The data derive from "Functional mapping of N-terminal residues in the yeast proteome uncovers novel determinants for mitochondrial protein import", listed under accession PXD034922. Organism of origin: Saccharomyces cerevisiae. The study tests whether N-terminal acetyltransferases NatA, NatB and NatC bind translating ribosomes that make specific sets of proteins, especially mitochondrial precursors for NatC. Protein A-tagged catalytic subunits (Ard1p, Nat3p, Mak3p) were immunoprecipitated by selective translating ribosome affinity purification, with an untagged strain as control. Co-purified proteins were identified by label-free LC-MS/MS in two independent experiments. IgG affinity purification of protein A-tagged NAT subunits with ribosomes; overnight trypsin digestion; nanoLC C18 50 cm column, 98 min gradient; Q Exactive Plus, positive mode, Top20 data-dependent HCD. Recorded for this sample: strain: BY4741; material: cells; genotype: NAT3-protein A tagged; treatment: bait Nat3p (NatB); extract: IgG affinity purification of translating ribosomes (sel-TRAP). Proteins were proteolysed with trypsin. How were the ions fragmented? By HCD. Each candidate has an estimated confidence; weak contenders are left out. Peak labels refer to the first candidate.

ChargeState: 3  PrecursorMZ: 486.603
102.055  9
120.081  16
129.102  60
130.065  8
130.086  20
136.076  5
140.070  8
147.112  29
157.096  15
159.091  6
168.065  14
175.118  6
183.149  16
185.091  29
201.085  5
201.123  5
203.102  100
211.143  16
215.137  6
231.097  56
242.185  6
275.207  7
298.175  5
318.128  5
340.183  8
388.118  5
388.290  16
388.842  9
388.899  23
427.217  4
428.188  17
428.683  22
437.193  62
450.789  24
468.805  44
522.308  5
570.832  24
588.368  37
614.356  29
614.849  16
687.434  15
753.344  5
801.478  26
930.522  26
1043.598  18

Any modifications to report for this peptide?
The answer is no.

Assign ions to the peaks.
- y1 +K, 147.112
- y2 +K, 275.207
- y3 +L, 388.290
- y5 +AE, 588.368
- y6 +V, 687.434
- y7 +N, 801.478
- y8 +E, 930.522
- y9 +L, 1043.598
- y9(2+), 522.308
- y10(2+) +P, 570.832
- b2 +TE, 231.097
- b3 +S, 318.128
- y1-H2O, 129.102
- y1-NH3, 130.086
- b7-H2O, 753.344
- a2, 203.102
- internal-SP-CO, 157.096
- internal-PL-CO, 183.149
- internal-SP, 185.091
- internal-AE, 201.085
- internal-PL, 211.143
- internal-LK, 242.185
- internal-SPL, 298.175
- internal-PLE, 340.183
- internal-ESPL, 427.217
- imm. E, 102.055

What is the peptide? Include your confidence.
TESPLENVAELKK [highly likely]

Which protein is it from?
RNA polymerase II degradation factor 1 (DEF1, P35732), residues 258 to 270.

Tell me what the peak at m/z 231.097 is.
m/z 231.097 = b2; the first 2 residues (TE), charge 1+.

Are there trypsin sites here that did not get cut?
The peptide has 1, after K12.